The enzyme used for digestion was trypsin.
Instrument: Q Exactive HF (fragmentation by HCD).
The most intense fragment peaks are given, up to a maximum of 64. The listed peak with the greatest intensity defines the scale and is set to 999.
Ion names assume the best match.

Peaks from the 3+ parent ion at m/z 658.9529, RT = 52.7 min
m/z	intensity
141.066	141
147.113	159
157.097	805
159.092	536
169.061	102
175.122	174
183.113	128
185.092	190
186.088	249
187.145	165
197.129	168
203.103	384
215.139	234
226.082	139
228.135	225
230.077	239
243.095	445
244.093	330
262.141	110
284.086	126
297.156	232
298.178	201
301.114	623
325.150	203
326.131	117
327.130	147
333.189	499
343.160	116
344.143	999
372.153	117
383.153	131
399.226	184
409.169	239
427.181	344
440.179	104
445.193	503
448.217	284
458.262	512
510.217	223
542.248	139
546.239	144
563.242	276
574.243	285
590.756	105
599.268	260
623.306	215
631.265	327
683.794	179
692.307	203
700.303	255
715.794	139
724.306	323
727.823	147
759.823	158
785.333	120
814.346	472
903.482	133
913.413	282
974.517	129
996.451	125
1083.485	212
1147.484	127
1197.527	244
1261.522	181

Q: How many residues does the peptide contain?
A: Number of residues: 18.

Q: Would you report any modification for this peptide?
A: The answer is yes: oxidation on M10.

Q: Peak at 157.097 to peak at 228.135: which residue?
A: Taking the difference yields 71.038, in agreement with alanine (A), residue mass 71.037.

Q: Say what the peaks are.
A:
  157.097 b2
  159.092 Imm-W
  175.122 y1
  228.135 b3
  301.114 internal AND
  325.150 b4-NH3
  333.189 y3
  372.153 internal ANDA
  440.179 b5-NH3
  448.217 y4
  542.248 y10-CH4SO++
  563.242 y5
  574.243 y10++
  599.268 y11-CH4SO++
  631.265 y11++
  692.307 y12-CH4SO++
  700.303 y6
  715.794 y12-NH3++
  724.306 y12++
  727.823 y13-CH4SO++
  759.823 y13++
  814.346 y7
  913.413 y8
  996.451 y9-CH4SO
  1083.485 y10-CH4SO
  1147.484 y10
  1197.527 y11-CH4SO
  1261.522 y11

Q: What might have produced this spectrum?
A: GVANDAWNSM[Oxidation]VNHDDSAR (prob. 0.99)

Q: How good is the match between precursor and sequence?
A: Using the theoretical m/z of 658.9501, one obtains an error of +4.2 ppm.

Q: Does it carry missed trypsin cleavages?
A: Count: 0.

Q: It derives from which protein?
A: Putative cuticle collagen 80 (col-80, Q09456, Caenorhabditis elegans), residues 47 to 64.

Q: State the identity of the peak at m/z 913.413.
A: What appears at m/z 913.413 is y8, namely the last 8 residues (VNHDDSAR), charge 1+.